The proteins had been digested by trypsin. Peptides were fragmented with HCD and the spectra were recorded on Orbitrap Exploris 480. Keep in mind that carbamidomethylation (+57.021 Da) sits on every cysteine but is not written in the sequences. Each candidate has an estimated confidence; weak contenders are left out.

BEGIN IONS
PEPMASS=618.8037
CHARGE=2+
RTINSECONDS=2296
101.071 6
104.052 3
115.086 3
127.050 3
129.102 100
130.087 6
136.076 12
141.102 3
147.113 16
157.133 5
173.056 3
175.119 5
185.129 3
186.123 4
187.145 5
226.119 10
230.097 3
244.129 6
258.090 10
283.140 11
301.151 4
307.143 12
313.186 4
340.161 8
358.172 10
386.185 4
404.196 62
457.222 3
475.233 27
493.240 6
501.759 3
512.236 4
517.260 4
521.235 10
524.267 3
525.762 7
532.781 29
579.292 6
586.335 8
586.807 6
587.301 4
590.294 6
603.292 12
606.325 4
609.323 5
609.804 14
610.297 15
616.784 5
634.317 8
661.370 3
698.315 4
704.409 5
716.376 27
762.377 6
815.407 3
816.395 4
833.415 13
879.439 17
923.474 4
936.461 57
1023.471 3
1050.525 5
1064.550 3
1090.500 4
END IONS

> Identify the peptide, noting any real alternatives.
GDKGYLQAPCK [confident, 99%]

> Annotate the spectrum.
101.07 Q immonium, 129.10 y1-H2O+, 130.09 y1-NH3+, 136.08 Y immonium, 147.11 y1+, 173.06 b2+, 186.12 internal KG, 230.10 internal PC-CO, 244.13 internal DK, 258.09 internal PC, 283.14 b3-H2O+, 301.15 b3+, 307.14 y2+, 313.19 internal LQA, 340.16 b4-H2O+, 358.17 b4+, 386.19 y3-H2O+, 404.20 y3+, 457.22 b9-NH3++, 475.23 y4+, 493.24 a5+, 521.24 b5+, 524.27 y9-NH3++, 532.78 y9++, 590.29 y10++, 603.29 y5+, 606.33 a6+, 609.80 precursor-H2O++, 610.30 precursor-NH3++, 634.32 b6+, 716.38 y6+, 762.38 b7+, 815.41 b8-H2O+, 816.40 b8-NH3+, 833.42 b8+, 879.44 y7+, 936.46 y8+, 1064.55 y9+, 1090.50 b10+